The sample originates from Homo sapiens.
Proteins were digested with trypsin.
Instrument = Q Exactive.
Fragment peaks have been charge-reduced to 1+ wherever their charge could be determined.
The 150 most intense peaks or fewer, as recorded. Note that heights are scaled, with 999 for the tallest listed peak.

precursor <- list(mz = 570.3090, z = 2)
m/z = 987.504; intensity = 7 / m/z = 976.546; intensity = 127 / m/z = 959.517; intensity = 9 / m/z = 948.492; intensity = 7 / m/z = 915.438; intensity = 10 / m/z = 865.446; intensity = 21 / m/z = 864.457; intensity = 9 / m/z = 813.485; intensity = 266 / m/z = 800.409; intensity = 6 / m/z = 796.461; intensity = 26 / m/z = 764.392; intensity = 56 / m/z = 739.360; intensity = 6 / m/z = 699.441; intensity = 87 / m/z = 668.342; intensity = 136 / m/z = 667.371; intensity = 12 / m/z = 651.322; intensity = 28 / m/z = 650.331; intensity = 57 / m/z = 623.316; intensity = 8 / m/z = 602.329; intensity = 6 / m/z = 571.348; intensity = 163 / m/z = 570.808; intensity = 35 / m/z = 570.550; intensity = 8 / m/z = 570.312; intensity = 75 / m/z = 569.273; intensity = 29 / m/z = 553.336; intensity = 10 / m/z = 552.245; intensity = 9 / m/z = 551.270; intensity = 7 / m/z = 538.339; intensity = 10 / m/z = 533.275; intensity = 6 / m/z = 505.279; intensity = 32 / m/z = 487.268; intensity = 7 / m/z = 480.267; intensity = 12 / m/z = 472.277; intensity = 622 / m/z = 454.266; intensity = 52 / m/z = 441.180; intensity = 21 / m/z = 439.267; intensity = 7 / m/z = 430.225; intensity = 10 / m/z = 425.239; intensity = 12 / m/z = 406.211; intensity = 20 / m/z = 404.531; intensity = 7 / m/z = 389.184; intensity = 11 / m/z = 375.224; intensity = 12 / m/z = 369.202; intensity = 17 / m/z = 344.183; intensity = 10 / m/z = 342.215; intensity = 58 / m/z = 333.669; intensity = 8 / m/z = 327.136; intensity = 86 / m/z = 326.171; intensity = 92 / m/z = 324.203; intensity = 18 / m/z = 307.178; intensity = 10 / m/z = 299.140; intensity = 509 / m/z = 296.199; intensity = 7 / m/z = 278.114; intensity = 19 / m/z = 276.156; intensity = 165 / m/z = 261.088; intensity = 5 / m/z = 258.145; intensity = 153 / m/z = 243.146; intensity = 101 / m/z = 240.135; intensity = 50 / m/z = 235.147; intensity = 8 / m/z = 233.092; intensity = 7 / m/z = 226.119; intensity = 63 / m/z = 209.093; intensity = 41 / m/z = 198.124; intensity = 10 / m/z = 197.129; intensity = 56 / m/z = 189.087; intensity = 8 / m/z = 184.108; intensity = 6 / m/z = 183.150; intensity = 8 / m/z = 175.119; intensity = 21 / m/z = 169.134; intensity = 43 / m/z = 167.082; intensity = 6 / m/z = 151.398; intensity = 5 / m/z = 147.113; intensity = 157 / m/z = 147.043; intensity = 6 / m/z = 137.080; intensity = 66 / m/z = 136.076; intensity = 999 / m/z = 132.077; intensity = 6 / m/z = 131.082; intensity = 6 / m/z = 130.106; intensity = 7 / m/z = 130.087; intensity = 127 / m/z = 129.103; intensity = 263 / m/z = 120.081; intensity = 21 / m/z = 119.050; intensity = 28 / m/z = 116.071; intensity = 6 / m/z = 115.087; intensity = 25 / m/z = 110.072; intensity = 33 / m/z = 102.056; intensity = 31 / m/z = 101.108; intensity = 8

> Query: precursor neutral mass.
The neutral mass is 1138.603 Da, from (m/z − 1.00728) × 2.

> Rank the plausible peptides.
YYNKVPVEK [high, 99%]

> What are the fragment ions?
101.108	imm(K)
102.056	imm(E)
129.103	y1-H2O
130.087	y1-NH3
130.106	y1-H2O M+1
136.076	imm(Y)
137.080	imm(Y) M+1
147.113	y1
169.134	int(VP-CO)
197.129	int(VP)
243.146	int(NK)
258.145	y2-H2O
276.156	y2
278.114	int(YN)
296.199	int(VPV)
299.140	a2
326.171	int(PVE)
327.136	b2
342.215	int(NKV)
375.224	y3
406.211	int(YNK)
425.239	int(VPVE)
439.267	int(NKVP)
441.180	b3
454.266	y4-H2O
472.277	y4
480.267	y8-NH3++
505.279	int(YNKV)
552.245	b4-NH3
553.336	y5-H2O
570.312	parent++
650.331	b5-H2O
668.342	b5
699.441	y6
796.461	y7-NH3
813.485	y7
864.457	b7
959.517	y8-NH3
976.546	y8

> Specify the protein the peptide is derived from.
DNA topoisomerase 1 (TOP1, P11387), residues 537 to 545.

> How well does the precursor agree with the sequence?
theoretical_mz=570.3084; error=+1.0 ppm.

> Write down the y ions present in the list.
y1, y2, y3, y4, y6, y7 and y8.

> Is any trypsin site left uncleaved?
1 left uncut: after K4.